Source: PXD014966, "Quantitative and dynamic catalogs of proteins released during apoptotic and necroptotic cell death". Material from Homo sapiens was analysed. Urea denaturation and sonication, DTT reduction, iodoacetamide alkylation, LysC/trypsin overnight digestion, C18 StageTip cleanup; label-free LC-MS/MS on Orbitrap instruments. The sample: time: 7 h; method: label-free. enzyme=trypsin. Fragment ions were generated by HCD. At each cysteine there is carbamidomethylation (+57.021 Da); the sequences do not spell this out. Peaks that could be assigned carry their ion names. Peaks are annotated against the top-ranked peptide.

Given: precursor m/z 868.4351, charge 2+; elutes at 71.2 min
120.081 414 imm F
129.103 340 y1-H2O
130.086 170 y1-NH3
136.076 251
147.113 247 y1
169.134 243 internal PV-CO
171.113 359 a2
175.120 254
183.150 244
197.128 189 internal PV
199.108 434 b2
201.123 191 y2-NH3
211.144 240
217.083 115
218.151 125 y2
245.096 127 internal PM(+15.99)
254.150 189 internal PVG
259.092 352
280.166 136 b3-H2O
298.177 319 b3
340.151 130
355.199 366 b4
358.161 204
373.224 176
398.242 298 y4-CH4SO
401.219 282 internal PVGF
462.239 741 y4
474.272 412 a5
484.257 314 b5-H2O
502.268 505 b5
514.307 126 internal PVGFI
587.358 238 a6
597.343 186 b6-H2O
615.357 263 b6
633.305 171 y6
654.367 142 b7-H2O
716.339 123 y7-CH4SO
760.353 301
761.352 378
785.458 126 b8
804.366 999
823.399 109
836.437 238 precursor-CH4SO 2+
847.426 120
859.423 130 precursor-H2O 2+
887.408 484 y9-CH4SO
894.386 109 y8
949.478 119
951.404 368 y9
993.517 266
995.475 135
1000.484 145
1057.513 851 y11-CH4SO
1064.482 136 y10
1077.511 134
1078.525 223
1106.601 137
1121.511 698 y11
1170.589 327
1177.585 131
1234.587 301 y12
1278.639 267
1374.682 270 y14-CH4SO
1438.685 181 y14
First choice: TPVGFIGLGNM(+15.99)GNPM(+15.99)AK (confidence 90%)
Elemental formula: C75H122N20O23S2
Matched intensity: 67%
Cleavages seen: 12 of 16
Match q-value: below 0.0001
Protein: 3-hydroxyisobutyrate dehydrogenase, mitochondrial (HIBADH, P31937)
Precursor neutral mass: 1734.856 Da